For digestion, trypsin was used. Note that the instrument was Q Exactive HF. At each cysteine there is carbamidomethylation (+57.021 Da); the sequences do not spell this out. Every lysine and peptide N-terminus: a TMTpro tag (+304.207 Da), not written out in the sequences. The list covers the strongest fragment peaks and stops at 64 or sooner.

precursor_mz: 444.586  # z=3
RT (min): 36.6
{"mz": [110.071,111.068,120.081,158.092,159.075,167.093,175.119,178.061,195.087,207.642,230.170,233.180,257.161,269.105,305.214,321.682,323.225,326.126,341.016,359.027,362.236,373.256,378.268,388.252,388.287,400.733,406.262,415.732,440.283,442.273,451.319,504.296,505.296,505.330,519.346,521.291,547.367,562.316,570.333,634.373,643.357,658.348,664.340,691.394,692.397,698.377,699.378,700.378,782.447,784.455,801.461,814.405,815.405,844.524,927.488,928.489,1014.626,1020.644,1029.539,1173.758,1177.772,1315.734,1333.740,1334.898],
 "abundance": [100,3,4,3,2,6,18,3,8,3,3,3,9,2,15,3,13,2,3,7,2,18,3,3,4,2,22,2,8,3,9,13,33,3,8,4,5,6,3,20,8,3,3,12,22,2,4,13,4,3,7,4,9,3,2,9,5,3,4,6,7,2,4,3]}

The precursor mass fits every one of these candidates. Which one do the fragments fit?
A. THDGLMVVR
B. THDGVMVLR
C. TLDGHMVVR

C, that is, TLDGHMVVR. b and y ions matched to peaks: 5 for A, 3 for B and 8 for C.

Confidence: near certain
Explained peaks: 110.071 [H immonium]; 158.092 [y1-NH3]; 167.093 [GH-CO internal]; 175.119 [y1]; 195.087 [GH internal]; 257.161 [y2-NH3]; 269.105 [HM internal]; 305.214 [tag ion]; 326.126 [GHM internal]; 373.256 [y3]; 378.268 [a1]; 406.262 [b1]; 504.296 [y4]; 519.346 [b2]; 634.373 [b3]; 691.394 [b4]; 698.377 [y6]